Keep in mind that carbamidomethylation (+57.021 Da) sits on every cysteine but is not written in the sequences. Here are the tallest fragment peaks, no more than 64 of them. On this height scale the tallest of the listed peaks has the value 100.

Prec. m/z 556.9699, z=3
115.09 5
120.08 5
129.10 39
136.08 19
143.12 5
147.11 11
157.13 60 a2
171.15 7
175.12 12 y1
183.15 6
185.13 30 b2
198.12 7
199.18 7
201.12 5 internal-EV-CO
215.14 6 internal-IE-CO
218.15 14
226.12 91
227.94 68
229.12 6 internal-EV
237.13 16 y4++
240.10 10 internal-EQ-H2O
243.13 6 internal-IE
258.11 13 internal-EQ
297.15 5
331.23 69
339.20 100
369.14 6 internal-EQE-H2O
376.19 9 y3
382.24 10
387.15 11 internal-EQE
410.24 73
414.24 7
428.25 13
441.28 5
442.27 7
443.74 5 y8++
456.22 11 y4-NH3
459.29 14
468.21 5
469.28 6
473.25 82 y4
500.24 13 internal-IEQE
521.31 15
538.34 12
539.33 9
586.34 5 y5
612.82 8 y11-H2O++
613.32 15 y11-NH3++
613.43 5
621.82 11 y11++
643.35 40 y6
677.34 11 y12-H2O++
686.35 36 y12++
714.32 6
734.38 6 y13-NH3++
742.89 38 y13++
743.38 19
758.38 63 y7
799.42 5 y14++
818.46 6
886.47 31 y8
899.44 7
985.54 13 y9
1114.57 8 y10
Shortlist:
* ALIEQEVKN(deam)GIPSNR (confident)
Molecular formula: C71H121N21O25 | Calculated mass: 1667.8842 Da | Precursor error: +2.2 ppm | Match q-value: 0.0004 | Order taken from the database: S13-N14

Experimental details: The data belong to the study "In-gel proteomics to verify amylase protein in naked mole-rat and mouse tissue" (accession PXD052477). Organisms in this study: Mus musculus and Heterocephalus glaber. Conditions of this sample: extract: in-gel tryptic digest. The peptides come from proteins digested with trypsin. Instrument: Orbitrap Exploris 480 (fragmentation by HCD).